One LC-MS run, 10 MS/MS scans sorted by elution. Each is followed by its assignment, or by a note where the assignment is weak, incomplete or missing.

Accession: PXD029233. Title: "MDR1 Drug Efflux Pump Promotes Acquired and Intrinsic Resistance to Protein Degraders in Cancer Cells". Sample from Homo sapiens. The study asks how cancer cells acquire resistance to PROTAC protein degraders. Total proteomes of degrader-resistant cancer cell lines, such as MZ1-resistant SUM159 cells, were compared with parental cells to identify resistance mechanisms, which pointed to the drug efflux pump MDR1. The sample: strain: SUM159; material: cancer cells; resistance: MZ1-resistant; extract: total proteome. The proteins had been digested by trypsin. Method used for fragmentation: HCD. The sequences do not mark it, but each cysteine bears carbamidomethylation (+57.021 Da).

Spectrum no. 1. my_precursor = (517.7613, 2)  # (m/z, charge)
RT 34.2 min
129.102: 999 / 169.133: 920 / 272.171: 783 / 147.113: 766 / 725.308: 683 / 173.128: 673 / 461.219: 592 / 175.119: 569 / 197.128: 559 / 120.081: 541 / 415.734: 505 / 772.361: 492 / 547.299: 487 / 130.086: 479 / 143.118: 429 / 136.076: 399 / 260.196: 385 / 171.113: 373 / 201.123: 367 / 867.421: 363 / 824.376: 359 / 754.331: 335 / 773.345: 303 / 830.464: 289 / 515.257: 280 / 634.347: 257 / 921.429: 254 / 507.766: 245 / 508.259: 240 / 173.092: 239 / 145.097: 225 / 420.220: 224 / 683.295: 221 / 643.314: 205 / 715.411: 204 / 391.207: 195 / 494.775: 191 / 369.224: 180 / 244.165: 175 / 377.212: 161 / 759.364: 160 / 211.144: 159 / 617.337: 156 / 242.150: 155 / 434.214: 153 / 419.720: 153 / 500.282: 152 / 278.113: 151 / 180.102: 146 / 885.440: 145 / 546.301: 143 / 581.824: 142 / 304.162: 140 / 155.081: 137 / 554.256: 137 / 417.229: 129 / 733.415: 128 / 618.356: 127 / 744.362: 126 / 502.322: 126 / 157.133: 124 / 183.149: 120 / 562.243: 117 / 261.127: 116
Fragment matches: 175.12 [y1+], 304.16 [y2+], 562.24 [y4+], 725.31 [y5+], 824.38 [y6+], 921.43 [y7+], 461.22 [y7++], 211.14 [b2+], 183.15 [a2+], 136.08 [immonium Y]
Likeliest peptide: IPVYEEER
Probability correct: 0.95

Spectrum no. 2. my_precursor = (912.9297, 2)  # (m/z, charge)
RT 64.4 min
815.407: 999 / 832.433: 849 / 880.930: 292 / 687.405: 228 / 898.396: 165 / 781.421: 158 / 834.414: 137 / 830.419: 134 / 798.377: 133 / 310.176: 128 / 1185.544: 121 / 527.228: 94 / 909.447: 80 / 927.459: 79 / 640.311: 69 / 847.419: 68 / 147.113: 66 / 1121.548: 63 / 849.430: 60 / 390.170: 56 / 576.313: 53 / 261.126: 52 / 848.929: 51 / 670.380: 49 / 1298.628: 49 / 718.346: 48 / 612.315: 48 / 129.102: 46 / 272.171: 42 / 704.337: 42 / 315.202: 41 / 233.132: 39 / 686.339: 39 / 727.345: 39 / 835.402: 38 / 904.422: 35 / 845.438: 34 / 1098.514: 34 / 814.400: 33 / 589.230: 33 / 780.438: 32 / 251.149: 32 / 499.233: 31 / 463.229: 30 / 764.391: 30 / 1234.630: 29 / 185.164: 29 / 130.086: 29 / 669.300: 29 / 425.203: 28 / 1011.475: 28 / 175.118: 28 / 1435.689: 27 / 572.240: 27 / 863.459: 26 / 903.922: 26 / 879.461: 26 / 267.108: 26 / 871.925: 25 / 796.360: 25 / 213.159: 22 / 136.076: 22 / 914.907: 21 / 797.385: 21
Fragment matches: 175.12 [y1+], 835.40 [b10+], 798.38 [y17-NH3++], 1098.51 [b13-H2O+], 1298.63 [b15-H2O+], 903.92 [parent-H2O++], 904.42 [parent-NH3++]
Likeliest peptide: DPPAGAAASPSPPLSSCSR
Probability correct: 0.35
Runners-up: AACPVLCSGNGQYSKGR [0.05]; something else [0.60]

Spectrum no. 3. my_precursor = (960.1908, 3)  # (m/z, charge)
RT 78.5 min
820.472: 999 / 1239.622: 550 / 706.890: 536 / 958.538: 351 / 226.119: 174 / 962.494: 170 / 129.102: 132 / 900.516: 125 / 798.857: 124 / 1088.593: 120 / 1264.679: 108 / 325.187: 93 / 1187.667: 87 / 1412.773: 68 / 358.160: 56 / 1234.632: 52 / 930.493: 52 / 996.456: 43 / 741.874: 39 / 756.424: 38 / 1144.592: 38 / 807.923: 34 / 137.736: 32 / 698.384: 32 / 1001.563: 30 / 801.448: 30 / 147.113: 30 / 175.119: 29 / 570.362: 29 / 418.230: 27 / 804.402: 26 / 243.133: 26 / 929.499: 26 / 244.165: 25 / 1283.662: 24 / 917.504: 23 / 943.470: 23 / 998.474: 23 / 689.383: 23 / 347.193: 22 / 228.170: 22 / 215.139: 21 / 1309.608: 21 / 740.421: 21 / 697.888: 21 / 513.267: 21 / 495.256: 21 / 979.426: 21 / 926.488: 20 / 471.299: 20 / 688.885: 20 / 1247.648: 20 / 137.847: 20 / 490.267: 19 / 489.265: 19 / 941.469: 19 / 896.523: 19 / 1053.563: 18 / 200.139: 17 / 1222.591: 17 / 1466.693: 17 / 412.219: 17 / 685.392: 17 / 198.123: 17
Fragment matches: no ion series assigned
Likeliest peptide: unidentified

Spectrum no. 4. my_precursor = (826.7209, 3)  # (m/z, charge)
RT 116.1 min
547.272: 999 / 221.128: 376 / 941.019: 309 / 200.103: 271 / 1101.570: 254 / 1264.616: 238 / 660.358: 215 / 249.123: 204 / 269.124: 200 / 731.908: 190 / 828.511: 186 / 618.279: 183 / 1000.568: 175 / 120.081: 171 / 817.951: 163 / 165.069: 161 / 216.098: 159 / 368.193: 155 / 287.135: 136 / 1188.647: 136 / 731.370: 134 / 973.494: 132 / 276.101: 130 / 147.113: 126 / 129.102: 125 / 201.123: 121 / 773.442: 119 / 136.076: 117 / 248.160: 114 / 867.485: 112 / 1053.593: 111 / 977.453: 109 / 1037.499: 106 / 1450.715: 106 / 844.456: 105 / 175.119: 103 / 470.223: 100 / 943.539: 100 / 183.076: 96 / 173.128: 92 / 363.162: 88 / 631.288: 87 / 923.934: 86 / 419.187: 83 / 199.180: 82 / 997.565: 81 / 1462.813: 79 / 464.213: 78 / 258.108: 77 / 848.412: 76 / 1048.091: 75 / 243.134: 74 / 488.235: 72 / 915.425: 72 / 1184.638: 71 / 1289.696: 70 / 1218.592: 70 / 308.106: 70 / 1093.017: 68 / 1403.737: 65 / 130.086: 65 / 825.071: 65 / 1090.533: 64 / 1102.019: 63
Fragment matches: no ion series assigned
Likeliest peptide: unknown

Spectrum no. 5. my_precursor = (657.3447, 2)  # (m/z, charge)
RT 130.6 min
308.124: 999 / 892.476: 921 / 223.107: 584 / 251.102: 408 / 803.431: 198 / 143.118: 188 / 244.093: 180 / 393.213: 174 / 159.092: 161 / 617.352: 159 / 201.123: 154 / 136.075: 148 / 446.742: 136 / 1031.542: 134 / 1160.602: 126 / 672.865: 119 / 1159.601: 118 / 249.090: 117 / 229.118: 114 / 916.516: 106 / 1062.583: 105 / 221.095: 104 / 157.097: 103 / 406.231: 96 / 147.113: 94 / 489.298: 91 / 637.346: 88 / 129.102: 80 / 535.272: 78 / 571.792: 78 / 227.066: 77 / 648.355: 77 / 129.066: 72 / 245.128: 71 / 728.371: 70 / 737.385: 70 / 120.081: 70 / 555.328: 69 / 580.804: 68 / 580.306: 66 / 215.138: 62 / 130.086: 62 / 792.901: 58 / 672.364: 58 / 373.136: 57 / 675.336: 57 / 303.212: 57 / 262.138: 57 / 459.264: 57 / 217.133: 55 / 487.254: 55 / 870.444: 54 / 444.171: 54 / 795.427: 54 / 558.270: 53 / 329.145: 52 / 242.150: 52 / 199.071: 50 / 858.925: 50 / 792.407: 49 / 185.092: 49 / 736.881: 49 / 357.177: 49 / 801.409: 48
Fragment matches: no ion series assigned
Likeliest peptide: unassigned

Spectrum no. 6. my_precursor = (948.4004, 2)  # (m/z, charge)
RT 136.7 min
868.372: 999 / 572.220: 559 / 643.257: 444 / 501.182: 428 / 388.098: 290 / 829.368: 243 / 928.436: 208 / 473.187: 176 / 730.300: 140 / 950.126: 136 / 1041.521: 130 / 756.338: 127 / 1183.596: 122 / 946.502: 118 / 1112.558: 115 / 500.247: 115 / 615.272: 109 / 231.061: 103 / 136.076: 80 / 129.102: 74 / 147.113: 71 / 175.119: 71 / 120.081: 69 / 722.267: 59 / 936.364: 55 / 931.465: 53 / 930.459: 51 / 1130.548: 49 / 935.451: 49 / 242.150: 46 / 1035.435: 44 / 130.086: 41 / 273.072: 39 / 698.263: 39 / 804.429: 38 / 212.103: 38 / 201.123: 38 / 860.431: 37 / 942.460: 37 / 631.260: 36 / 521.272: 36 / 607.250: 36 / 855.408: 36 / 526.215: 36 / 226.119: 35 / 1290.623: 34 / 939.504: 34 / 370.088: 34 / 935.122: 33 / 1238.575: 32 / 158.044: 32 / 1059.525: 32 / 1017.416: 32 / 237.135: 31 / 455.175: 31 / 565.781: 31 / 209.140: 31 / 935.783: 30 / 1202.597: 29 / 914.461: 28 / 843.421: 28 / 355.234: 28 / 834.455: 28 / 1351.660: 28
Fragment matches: no ion series assigned
Likeliest peptide: unassigned

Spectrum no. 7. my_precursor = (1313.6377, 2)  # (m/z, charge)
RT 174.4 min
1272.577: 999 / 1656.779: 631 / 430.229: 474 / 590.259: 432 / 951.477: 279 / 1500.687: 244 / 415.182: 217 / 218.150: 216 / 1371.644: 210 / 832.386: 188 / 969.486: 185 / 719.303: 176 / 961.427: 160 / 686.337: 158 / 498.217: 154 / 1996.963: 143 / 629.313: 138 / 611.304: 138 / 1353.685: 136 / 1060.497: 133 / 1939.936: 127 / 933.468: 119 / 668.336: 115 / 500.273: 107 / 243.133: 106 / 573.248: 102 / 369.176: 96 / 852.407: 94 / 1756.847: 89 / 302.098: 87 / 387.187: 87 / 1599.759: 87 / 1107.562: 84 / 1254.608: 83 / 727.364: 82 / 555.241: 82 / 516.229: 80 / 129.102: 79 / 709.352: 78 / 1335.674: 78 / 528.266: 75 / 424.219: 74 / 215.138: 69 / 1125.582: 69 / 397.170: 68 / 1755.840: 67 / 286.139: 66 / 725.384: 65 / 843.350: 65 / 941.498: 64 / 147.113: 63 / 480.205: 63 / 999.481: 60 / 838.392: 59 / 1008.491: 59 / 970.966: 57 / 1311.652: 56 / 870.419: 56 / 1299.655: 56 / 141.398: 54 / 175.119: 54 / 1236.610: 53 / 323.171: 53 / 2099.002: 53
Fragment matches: no ion series assigned
Likeliest peptide: unknown

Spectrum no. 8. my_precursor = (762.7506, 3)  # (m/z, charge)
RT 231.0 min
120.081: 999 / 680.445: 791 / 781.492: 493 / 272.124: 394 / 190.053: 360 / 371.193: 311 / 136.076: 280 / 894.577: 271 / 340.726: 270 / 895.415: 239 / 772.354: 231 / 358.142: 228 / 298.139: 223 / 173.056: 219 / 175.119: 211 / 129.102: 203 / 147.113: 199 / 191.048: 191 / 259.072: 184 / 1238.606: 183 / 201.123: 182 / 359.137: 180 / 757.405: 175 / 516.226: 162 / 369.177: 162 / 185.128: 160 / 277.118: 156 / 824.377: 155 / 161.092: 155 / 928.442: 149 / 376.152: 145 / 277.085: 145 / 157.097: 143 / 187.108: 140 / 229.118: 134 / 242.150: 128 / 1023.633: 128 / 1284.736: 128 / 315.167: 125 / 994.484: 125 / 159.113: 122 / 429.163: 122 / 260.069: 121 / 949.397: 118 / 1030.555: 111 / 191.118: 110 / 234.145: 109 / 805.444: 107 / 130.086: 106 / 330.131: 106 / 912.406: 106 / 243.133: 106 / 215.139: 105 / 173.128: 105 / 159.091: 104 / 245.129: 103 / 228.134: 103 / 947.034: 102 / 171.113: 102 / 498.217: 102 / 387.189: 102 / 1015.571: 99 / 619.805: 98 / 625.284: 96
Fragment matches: no ion series assigned
Likeliest peptide: unassigned

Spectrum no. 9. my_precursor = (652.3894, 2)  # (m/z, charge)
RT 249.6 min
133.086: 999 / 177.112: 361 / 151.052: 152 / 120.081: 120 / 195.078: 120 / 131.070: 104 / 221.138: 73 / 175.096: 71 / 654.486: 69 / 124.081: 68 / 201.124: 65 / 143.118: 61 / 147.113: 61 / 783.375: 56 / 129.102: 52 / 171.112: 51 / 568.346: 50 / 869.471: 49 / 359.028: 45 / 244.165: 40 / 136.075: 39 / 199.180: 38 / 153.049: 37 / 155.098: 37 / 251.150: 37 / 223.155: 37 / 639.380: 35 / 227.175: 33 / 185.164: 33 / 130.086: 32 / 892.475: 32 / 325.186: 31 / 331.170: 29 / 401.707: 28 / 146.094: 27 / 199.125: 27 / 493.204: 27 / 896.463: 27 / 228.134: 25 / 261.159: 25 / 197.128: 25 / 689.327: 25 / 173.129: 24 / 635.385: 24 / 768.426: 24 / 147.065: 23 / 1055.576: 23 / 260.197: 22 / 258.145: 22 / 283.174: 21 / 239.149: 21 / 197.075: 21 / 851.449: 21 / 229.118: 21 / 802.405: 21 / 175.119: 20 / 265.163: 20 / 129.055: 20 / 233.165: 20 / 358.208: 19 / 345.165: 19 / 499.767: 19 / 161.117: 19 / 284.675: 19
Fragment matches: no ion series assigned
Likeliest peptide: no reliable match

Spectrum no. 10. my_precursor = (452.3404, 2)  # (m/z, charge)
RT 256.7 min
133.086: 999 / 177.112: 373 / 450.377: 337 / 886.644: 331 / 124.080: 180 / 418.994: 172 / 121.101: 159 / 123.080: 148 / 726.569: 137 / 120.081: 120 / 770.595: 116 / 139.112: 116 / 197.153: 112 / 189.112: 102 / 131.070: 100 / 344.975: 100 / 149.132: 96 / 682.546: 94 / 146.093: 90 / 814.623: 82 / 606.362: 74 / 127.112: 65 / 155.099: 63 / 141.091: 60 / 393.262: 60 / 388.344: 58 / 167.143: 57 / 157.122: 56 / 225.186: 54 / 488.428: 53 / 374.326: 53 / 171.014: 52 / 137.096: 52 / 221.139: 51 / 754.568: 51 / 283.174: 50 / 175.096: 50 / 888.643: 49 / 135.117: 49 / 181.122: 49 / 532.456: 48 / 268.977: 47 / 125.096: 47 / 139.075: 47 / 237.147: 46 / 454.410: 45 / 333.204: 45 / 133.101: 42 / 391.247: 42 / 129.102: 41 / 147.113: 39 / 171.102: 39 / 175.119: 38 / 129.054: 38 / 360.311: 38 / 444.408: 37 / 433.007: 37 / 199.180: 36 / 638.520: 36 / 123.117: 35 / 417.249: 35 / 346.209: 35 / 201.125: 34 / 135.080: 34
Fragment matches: no ion series assigned
Likeliest peptide: none found